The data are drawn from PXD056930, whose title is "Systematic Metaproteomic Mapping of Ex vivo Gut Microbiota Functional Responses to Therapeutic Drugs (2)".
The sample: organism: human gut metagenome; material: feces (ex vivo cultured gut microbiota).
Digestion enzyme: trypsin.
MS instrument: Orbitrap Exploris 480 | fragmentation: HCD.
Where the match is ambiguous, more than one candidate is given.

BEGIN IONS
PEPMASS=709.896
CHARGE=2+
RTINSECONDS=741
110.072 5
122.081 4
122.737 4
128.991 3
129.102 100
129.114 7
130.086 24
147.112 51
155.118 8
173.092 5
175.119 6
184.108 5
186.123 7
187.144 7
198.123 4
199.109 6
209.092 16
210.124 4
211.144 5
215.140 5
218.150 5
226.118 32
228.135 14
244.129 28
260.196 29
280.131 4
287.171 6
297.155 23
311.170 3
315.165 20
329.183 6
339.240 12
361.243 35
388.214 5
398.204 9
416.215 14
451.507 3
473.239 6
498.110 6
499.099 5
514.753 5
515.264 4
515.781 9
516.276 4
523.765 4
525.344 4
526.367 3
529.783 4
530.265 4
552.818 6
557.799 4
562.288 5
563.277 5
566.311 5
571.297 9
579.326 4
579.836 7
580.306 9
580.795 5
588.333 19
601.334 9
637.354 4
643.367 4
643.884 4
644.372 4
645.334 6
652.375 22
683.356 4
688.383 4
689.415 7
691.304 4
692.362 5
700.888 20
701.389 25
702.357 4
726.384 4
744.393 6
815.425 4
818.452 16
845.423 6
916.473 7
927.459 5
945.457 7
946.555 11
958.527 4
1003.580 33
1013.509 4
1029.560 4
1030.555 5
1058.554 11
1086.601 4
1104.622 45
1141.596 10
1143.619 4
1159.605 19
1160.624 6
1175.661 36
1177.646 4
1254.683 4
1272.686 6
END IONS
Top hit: DKATGKENTITIK (99%)
PTMs: none
Elemental formula: C60H107N17O22
Calculated mass: 1417.7777 Da
Peak assignments: 129.102: y1-H2O; 130.086: y1-NH3; 147.112: y1; 173.092: int AT; 186.123: int GK; 187.144: int TI-CO; 215.140: int TI; 226.118: b2-H2O; 244.129: b2; 260.196: y2; 287.171: a3; 297.155: b3-H2O; 311.170: int NTI-H2O; 315.165: b3; 329.183: int NTI; 361.243: y3; 398.204: b4-H2O; 416.215: b4; 473.239: b5; 529.783: b10^2; 552.818: y10^2; 571.297: b11-H2O^2; 579.326: y11-H2O^2; 580.306: b11^2; 588.333: y11^2; 601.334: b6; 643.367: y12-H2O^2; 652.375: y12^2; 689.415: y6; 700.888: precursor-H2O^2; 701.389: precursor-NH3^2; 818.452: y7; 927.459: b9-H2O; 945.457: b9; 946.555: y8; 1003.580: y9; 1030.555: a10; 1058.554: b10; 1086.601: y10-H2O; 1104.622: y10; 1141.596: b11-H2O; 1159.605: b11; 1175.661: y11; 1254.683: b12-H2O; 1272.686: b12